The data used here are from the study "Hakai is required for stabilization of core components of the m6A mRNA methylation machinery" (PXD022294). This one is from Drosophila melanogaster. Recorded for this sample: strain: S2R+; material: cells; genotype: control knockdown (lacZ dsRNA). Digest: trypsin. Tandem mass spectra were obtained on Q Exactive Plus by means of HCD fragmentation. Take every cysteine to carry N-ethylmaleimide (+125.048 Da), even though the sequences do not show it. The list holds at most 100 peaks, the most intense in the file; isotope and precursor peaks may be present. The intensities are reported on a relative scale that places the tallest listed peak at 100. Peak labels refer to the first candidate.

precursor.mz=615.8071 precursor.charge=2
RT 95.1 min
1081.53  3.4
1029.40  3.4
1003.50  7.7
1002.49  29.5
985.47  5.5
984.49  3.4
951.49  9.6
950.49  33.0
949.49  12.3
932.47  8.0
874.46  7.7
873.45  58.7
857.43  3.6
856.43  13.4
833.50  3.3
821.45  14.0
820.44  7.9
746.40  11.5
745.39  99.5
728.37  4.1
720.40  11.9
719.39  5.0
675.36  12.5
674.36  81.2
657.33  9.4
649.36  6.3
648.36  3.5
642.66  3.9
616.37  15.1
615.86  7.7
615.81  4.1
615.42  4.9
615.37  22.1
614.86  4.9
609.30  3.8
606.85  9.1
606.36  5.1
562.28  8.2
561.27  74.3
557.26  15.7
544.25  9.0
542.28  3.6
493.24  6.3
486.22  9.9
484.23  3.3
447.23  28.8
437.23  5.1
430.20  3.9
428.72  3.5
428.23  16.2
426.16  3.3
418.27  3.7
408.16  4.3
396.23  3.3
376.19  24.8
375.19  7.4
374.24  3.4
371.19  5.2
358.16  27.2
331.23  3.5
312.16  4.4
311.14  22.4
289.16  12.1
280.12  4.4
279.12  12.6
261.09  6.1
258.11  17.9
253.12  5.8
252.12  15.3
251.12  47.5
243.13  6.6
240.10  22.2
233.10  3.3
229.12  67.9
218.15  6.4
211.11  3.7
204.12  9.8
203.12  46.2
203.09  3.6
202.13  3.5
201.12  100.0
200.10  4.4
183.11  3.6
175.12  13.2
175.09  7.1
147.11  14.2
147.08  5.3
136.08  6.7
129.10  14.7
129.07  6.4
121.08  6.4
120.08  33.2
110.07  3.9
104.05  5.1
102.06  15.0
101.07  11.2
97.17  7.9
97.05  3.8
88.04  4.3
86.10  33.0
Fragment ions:
mz,ion
86.10,L/I immonium
88.04,a_1
101.07,Q immonium
102.06,E immonium
175.12,y_1
200.10,internal-QA
201.12,a_2
202.13,a_2 isotope
211.11,b_2-H2O
229.12,b_2
240.10,internal-EQ-H2O
243.13,internal-LE
258.11,internal-EQ
289.16,y_2
358.16,b_3
371.19,internal-LEQ
376.19,y_3
428.23,y_8-H2O++
428.72,y_8-H2O++ isotope
430.20,y_4-NH3
437.23,y_8++
447.23,y_4
486.22,b_4
493.24,y_9-NH3++
544.25,y_5-NH3
557.26,b_5
561.27,y_5
562.28,y_5 isotope
657.33,y_6-NH3
674.36,y_6
675.36,y_6 isotope
728.37,y_7-NH3
745.39,y_7
746.40,y_7 isotope
856.43,y_8-NH3
857.43,y_8-NH3 isotope
873.45,y_8
874.46,y_8 isotope
984.49,y_9-H2O
985.47,y_9-NH3
1002.49,y_9
1003.50,y_9 isotope
Suggested sequence: DLEQALNASNR
P(correct): 0.99
PTMs: none
Theoretical neutral mass: 1229.6000 Da
Mass error: -0.3 ppm
Matched intensity: 62%
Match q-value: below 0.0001
Protein: Phosphoribosylformylglycinamidine synthase (Pfas, P35421)
Residues: 617-627
Residues the ladder does not order: D1-L2